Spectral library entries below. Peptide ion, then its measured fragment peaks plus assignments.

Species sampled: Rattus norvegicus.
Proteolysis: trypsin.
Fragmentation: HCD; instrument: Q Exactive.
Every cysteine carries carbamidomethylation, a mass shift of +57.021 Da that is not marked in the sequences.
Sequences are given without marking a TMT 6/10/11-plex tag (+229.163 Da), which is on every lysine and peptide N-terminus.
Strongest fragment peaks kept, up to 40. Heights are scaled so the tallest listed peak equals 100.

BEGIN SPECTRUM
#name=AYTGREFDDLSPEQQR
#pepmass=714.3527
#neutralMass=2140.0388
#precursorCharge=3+
• 642.806 <100> "b9^2"
• 585.292 <75> "b8^2"
• 857.446 <68> "y7"
• 993.966 <56>
• 175.119 <45> "y1"
• 972.472 <43> "y8"
• 993.468 <40>
• 657.331 <38> "y5"
• 742.864 <32> "b11^2"
• 744.362 <31> "y6"
• 120.081 <29> "immonium F"
• 230.170 <26> "cleaved tag"
• 431.236 <26> "y3"
• 855.911 <23> "b13^2"
• 890.456 <21> "b6-17"
• 389.723 <19> "b5^2"
• 761.413 <17> "b5-17"
• 301.207 <16> "b1"
• 699.348 <16> "b10^2"
• 227.102 <15> "internal-PE"
• 733.858 <14> "b11-18^2"
• 1267.578 <14> "b9-17"
• 1130.485 <14>
• 1015.459 <13>
• 549.301 <12>
• 464.270 <12> "b2"
• 606.814 <12>
• 728.865 <12>
• 355.161 <12> "internal-PEQ"
• 329.169 <12> "y5^2"
• 565.318 <11> "b3"
• 1087.502 <11> "y9"
• 158.092 <11> "y1-17"
• 640.305 <11> "y5-17"
• 1234.569 <10> "y10"
• 101.071 <10> "immonium Q"
• 708.682 <10> "precursor-17^3"
• 594.298 <10>
• 956.444 <9>
• 136.076 <9> "immonium Y"
END SPECTRUM
ID confidence: secure, 99%

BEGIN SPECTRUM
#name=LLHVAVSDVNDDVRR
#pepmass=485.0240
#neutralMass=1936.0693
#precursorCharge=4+
• 456.337 <100> "b2"
• 110.071 <73> "immonium H"
• 297.202 <45> "b3^2"
• 343.254 <39> "b1"
• 593.396 <38> "b3"
• 437.230 <34> "y7^2"
• 623.311 <24> "y11^2"
• 175.119 <22> "y1"
• 538.258 <19> "y9^2"
• 178.232 <19>
• 143.118 <18> "internal-VA-28"
• 215.647 <18> "y3^2"
• 171.113 <14> "internal-VA"
• 283.204 <13>
• 565.401 <12> "a3"
• 178.223 <12>
• 587.793 <11> "y10^2"
• 230.170 <11> "cleaved tag"
• 273.161 <10> "y4^2"
• 346.736 <9> "b4^2"
• 428.342 <9> "a2"
• 382.255 <9> "b5^2"
• 757.359 <9> "y6-17"
• 315.258 <8> "a1"
• 302.134 <7> "internal-VSD"
• 187.107 <6> "internal-VS"
• 545.317 <6> "y4"
• 413.261 <6> "y3-17"
• 441.730 <5>
• 430.288 <5> "y3"
• 643.313 <5> "y5-17"
• 1058.484 <5> "y9-17"
• 528.289 <5> "y4-17"
• 372.687 <4>
• 882.449 <4>
• 274.187 <4>
• 112.087 <4> "immonium R-17"
• 314.193 <4> "y2-17"
• 203.067 <4> "internal-SD"
• 673.346 <4>
END SPECTRUM
ID confidence: secure, 99%